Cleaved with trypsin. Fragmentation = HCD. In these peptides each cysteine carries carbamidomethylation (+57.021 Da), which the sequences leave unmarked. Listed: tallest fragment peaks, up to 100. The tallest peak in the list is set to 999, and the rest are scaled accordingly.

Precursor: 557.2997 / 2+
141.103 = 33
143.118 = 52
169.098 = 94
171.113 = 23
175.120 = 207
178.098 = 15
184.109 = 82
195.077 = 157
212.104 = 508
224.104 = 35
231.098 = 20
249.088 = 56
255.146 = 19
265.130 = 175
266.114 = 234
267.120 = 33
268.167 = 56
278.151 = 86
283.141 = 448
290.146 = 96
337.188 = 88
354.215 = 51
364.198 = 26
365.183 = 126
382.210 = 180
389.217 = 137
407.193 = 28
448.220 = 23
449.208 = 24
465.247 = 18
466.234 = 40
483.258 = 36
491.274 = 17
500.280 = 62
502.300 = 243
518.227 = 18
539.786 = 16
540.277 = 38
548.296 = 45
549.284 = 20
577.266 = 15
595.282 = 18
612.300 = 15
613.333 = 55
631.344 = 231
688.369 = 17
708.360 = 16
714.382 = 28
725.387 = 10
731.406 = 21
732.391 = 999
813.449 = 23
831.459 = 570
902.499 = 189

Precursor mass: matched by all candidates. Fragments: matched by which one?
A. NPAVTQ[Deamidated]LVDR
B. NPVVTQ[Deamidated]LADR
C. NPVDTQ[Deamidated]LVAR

The answer is A.

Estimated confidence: 0.99
Explained peaks: {"141.103": "internal-PA-CO", "143.118": "internal-AV-CO", "169.098": "internal-PA", "171.113": "internal-AV", "175.120": "y1", "184.109": "a2", "195.077": "b2-NH3", "212.104": "b2", "231.098": "internal-TQ[Deamidated]", "255.146": "a3", "265.130": "b3-H2O", "266.114": "b3-NH3", "268.167": "internal-PAV", "283.141": "b3", "290.146": "y2", "354.215": "a4", "364.198": "b4-H2O", "365.183": "b4-NH3", "382.210": "b4", "389.217": "y3", "465.247": "b5-H2O", "466.234": "b5-NH3", "483.258": "b5", "491.274": "y9-H2O++", "500.280": "y9++", "502.300": "y4", "548.296": "precursor-H2O++", "612.300": "b6", "613.333": "y5-H2O", "631.344": "y5", "708.360": "b7-NH3", "714.382": "y6-H2O", "725.387": "b7", "732.391": "y6", "813.449": "y7-H2O", "831.459": "y7", "902.499": "y8"}